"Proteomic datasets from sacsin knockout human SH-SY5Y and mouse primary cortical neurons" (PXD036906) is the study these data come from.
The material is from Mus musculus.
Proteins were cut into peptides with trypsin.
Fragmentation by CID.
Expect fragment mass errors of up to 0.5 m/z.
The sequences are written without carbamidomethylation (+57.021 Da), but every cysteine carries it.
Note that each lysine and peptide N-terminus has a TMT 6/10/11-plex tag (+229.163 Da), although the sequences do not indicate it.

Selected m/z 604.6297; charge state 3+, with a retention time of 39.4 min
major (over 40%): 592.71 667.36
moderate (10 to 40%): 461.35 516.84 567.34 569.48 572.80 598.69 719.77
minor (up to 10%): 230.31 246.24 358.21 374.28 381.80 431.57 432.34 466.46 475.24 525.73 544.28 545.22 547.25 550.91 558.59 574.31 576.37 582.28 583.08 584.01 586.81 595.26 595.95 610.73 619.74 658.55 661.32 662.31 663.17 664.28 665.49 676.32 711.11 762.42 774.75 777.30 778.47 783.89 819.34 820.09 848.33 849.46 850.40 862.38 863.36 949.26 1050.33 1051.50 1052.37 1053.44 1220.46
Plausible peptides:
1. EGMSNNSTTSISQAR, very strong, 99%
Modifications: only the fixed ones
Calculated mass: 1810.8682 Da
Precursor mass error: -0.5 ppm
Protein: Guanine nucleotide-binding protein G(I)/G(S)/G(O) subunit gamma-4 (Gng4, P50153)
Position in protein: 3-17
Taxon: Mus musculus
Residues whose order the peaks leave open: E1-S7
Annotated peaks:
| m/z | ion |
|---|---|
| 246.24 | y2 |
| 374.28 | y3 |
| 381.80 | y7++ |
| 461.35 | y4 |
| 475.24 | b7++ |
| 516.84 | b8-H2O++ |
| 525.73 | b8++ |
| 567.34 | b9-H2O++ |
| 574.31 | y5 |
| 576.37 | b9++ |
| 598.69 | prec-H2O+++ |
| 661.32 | y6 |
| 662.31 | y6 13C |
| 667.36 | b11-H2O++ |
| 676.32 | b11++ |
| 719.77 | b12++ |
| 762.42 | y7 |
| 819.34 | b14++ |
| 863.36 | y8 |
| 1050.33 | b8 |
| 1051.50 | b8 13C |